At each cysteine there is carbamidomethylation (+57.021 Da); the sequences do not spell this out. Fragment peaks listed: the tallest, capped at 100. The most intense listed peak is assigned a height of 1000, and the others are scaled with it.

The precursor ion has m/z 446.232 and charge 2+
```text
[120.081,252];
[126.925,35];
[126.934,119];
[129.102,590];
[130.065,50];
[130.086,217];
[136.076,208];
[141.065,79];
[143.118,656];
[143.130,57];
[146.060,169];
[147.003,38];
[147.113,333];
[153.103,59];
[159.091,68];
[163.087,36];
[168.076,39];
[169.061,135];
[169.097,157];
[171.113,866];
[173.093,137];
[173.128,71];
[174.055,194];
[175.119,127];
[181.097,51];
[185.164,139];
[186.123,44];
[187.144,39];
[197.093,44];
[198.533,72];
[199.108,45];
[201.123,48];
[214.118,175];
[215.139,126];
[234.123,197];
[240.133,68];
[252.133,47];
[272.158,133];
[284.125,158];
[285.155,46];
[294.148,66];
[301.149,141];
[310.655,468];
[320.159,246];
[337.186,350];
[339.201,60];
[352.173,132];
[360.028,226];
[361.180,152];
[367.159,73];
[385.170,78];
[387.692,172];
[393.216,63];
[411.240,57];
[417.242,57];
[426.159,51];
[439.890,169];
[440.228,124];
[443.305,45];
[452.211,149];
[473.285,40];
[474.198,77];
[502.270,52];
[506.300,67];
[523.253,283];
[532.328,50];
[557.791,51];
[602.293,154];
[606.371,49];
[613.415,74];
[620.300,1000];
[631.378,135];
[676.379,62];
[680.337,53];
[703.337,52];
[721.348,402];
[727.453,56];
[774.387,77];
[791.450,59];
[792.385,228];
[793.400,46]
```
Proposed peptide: VATPADW[Trp->Kynurenin]K - strong, 90%
Formula: C40H62N10O13 | Monoisotopic mass: 890.4498 Da | Bonds covered: 7 of 7 | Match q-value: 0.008 | Neutral mass: 890.449 Da | Order taken from the database: none
Peak labels: 129.102: y(1)-H2O | 130.086: y(1)-NH3 | 143.118: a(2) | 147.113: y(1) | 153.103: b(2)-H2O | 159.091: imm(W) | 169.097: internal PA | 171.113: b(2) | 173.093: internal AT | 181.097: internal TP-H2O | 199.108: internal TP | 272.158: b(3) | 284.125: internal PAD | 310.655: y(5)^2+ | 320.159: y(2)-NH3 | 337.186: y(2) | 352.173: y(6)-H2O^2+ | 361.180: y(6)^2+ | 385.170: internal TPAD | 387.692: y(7)-H2O^2+ | 452.211: y(3) | 474.198: internal PADW[Trp->Kynurenin] | 523.253: y(4) | 602.293: y(5)-H2O | 620.300: y(5) | 703.337: y(6)-H2O | 721.348: y(6) | 774.387: y(7)-H2O | 792.385: y(7)

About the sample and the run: The enzyme used for digestion was trypsin. The fragments were produced by HCD.